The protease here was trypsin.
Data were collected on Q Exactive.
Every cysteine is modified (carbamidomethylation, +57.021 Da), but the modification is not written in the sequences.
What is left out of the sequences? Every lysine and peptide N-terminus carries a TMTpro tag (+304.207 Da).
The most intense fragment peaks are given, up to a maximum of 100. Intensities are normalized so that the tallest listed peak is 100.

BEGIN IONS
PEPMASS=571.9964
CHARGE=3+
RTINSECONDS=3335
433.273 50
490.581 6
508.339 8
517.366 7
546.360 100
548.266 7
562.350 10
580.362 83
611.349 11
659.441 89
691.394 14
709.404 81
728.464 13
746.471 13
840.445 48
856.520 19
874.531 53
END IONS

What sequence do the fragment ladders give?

Neutral precursor mass: 1712.967 Da, from m/z 571.9964 at charge 3+.

y ladder, starting at 19.018 for water plus a proton, read from the C-terminus:
y2 580.362: +561.344 = a gap consistent with E + K(+304.21)
y3 709.404: +129.042 = E
y4 840.445: +131.041 = M
From the last y ion to the intact peptide (MH+): 873.53 = unidentified residues

b series from the N-terminal end, starting value H+ (1.007):
b1 433.273: +432.266 = Q with the terminal +304.21
b2 546.360: +113.087 = L/I
b3 659.441: +113.081 = L/I
b4 746.471: +87.030 = S
b5 874.531: +128.060 = Q

The steps fix QLLSQME<561.344>, where a mass stands for residues that they leave open. Read L as L or I.

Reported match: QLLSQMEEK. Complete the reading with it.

561.344: EK[+304.2071], 561.345 by calculation
Total: 1712.963 Da calculated, 1712.967 Da from the precursor.

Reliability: high
Peak labels:
ion	m/z
y2	580.362
y3	709.404
y4	840.445
b1	433.273
b2	546.360
b3	659.441
b4	746.471
b5	874.531
y2-18	562.350
y3-18	691.394
b4-18	728.464
b5-18	856.520